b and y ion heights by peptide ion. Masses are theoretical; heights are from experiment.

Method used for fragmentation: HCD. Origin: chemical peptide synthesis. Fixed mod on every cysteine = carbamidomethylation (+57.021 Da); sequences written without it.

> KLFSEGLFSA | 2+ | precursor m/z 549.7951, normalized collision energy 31
177.087 100 y2
242.186 4 b2
324.155 10 y3
389.255 10 b3
476.287 2 b4
505.271 8 b9^2+
605.329 7 b5
662.351 23 b6
775.435 100 b7
922.503 61 b8
1009.535 6 b9

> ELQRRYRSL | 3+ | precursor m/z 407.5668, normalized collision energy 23
132.102 15 y1
219.134 27 y2
243.134 13 b2
342.201 49 b5^2+
347.703 64 y5^2+
375.235 36 y3
489.783 28 y7^2+
501.783 34 b7^2+
538.298 100 y4
545.299 22 b8^2+

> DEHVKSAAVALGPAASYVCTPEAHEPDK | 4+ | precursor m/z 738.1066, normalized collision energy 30
147.113 18 y1
245.077 4 b2
262.140 6 y2
313.151 8 y5^2+
359.193 63 y3
382.136 33 b3
384.188 11 b7^2+
419.706 11 b8^2+
461.717 24 y8^2+
469.241 25 b9^2+
481.204 37 b4
488.235 11 y4
504.759 34 b10^2+
561.301 11 b11^2+
589.812 15 b12^2+
591.270 17 y16^3+
592.256 12 y10^2+
609.299 5 b5
625.294 18 y5
641.790 11 y11^2+
673.857 6 b14^2+
696.331 27 y6
709.375 5 b15^2+
752.891 5 b16^2+
766.838 19 y13^2+
802.357 22 y14^2+
821.397 5 b24^3+
837.875 14 y15^2+
838.405 33 b8
864.411 8 b25^3+
886.401 42 y16^2+
914.912 39 y17^2+
922.427 100 y8
937.474 27 b9
971.454 14 y18^2+
1006.973 7 y19^2+
1008.511 43 b10
1023.474 42 y9
1121.595 16 b11
1178.616 18 b12
1183.505 54 y10
1282.573 28 y11
1445.637 12 y12
1532.669 18 y13

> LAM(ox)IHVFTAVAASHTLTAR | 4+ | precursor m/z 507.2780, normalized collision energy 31
175.119 14 y1
185.128 30 b2
246.156 6 y2
291.657 16 b5^2+
332.164 13 b3
341.191 18 b6^2+
347.204 20 y3
349.701 45 y6^2+
393.217 33 y7^2+
414.725 4 b7^2+
428.735 33 y8^2+
445.248 4 b4
460.288 39 y4
464.254 81 y9^2+
465.249 11 b8^2+
489.259 1 b14^3+
500.768 3 b9^2+
513.788 42 y10^2+
527.955 46 y15^3+
549.307 34 y11^2+
550.302 6 b10^2+
561.336 100 y5
565.649 12 y16^3+
582.307 38 b5
599.831 32 y12^2+
614.661 39 y17^3+
621.339 4 b12^2+
638.340 95 y18^3+
664.855 9 b13^2+
673.365 40 y13^2+
681.375 25 b6
698.394 49 y6
722.899 28 y14^2+
785.426 59 y7
791.428 23 y15^2+
828.444 5 b7
840.451 3 b16^2+
847.970 4 y16^2+
856.464 48 y8
927.501 63 y9
929.491 9 b8
1000.528 9 b9
1026.569 11 y10
1097.606 8 y11
1099.597 5 b10
1198.654 8 y12
1345.722 6 y13

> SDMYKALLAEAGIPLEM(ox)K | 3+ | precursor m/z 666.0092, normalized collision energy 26
147.113 4 y1
203.066 3 b2
294.148 5 y2
317.167 19 y5^2+
334.107 3 b3
373.709 4 y6^2+
497.170 2 b4
497.257 3 b9^2+
536.275 2 y4
561.779 9 b10^2+
597.297 5 b11^2+
625.808 7 b12^2+
633.328 100 y5
696.302 3 b6
746.412 6 y6
803.433 30 y7
809.386 7 b7
874.470 11 y8
922.470 11 b8
993.507 11 b9
1003.513 5 y9
1122.550 8 b10
1250.609 29 b12
1363.693 2 b13

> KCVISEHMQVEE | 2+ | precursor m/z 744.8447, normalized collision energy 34
148.060 19 y1
277.103 9 y2
289.133 26 b2
376.171 7 y3
388.201 17 b3
427.713 89 b7^2+
493.233 39 b8^2+
501.285 13 b4
504.230 4 y4
557.263 100 b9^2+
588.317 4 b5
606.797 20 b10^2+
635.271 2 y5
671.318 10 b11^2+
717.360 21 b6
772.329 11 y6
854.419 27 b7
901.372 3 y7
985.459 34 b8
988.404 8 y8
1101.488 7 y9
1113.518 11 b9
1200.557 7 y10
1212.586 5 b10
1360.587 4 y11

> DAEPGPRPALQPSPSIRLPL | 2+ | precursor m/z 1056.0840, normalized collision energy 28
229.155 5 y2
316.114 1 b3
723.342 3 b7
821.494 2 y15^2+
885.468 15 b17^2+
898.531 100 y17^2+
942.010 11 b18^2+
963.052 1 y18^2+
979.594 5 y9
990.537 2 b19^2+
998.571 88 y19^2+
1132.575 3 b11
1388.826 2 y13

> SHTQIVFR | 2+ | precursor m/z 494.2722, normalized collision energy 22
175.119 5 y1
225.098 100 b2
322.187 5 y2
326.146 15 b3
333.682 1 b6^2+
382.227 1 y6^2+
421.256 8 y3
450.756 19 y7^2+
454.204 4 b4
534.340 8 y4
567.289 4 b5
662.398 17 y5
666.357 2 b6
763.446 56 y6
813.425 1 b7

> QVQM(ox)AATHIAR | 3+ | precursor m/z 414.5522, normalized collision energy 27
175.119 19 y1
180.124 1 y3^2+
228.134 20 b2
246.156 42 y2
248.653 59 y4^2+
299.177 46 y5^2+
334.696 55 y6^2+
356.193 1 b3
359.240 82 y3
370.214 100 y7^2+
443.732 85 y8^2+
496.299 72 y4
498.750 100 b9^2+
503.228 2 b4
507.761 32 y9^2+
534.269 1 b10^2+
557.295 6 y10^2+
574.265 2 b5
597.347 59 y5
668.384 27 y6
739.421 28 y7
886.456 4 y8

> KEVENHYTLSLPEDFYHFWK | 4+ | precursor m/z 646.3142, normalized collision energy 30
147.113 17 y1
258.145 4 b2
309.163 9 y4^2+
333.192 18 y2
357.213 1 b3
369.182 39 b6^2+
390.695 8 y5^2+
423.529 3 y9^3+
450.714 15 b7^2+
464.229 19 y6^2+
480.261 20 y3
486.256 2 b4
501.238 23 b8^2+
521.743 13 y7^2+
557.780 18 b9^2+
586.264 2 y8^2+
600.299 7 b5
601.296 44 b10^2+
617.319 29 y4
634.790 100 y9^2+
657.838 19 b11^2+
691.332 11 y10^2+
701.665 3 b17^3+
734.848 7 y11^2+
737.358 31 b6
770.886 3 b13^2+
775.704 4 y18^3+
780.383 22 y5
791.390 7 y12^2+
818.718 5 y19^3+
828.399 14 b14^2+
841.914 11 y13^2+
900.421 4 b7
901.933 3 b15^2+
923.446 2 y14^2+
927.451 12 y6
983.465 2 b16^2+
1001.469 2 b8
1042.478 18 y7
1171.521 11 y8
1201.585 3 b10
1268.573 39 y9
1314.669 6 b11
1468.690 4 y11

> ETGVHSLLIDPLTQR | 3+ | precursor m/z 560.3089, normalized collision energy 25
175.119 3 y1
231.098 3 b2
259.158 1 y4^2+
303.178 4 y2
307.685 82 y5^2+
362.685 1 b7^2+
365.198 22 y6^2+
404.225 25 y3
419.227 5 b8^2+
421.740 2 y7^2+
475.769 2 b9^2+
517.309 14 y4
533.282 4 b10^2+
581.809 2 b11^2+
611.278 1 b6
614.362 100 y5
638.351 1 b12^2+
646.870 1 y11^2+
724.362 10 b7
724.915 4 y13^2+
729.389 41 y6
837.446 33 b8
842.473 8 y7
950.531 9 b9
955.557 2 y8
1065.557 15 b10

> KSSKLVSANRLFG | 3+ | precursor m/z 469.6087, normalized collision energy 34
216.134 12 b2
223.108 7 y2
272.676 2 b5^2+
303.166 10 b3
322.211 2 b6^2+
336.192 1 y3
365.727 1 b7^2+
382.706 1 y7^2+
431.261 11 b4
458.267 2 b9^2+
492.293 4 y4
536.317 6 b10^2+
544.345 7 b5
552.830 3 y10^2+
592.859 2 b11^2+
596.346 2 y11^2+
606.336 22 y5
639.862 8 y12^2+
643.414 1 b6
677.373 26 y6
764.405 100 y7
863.473 28 y8
976.557 13 y9
1104.652 1 y10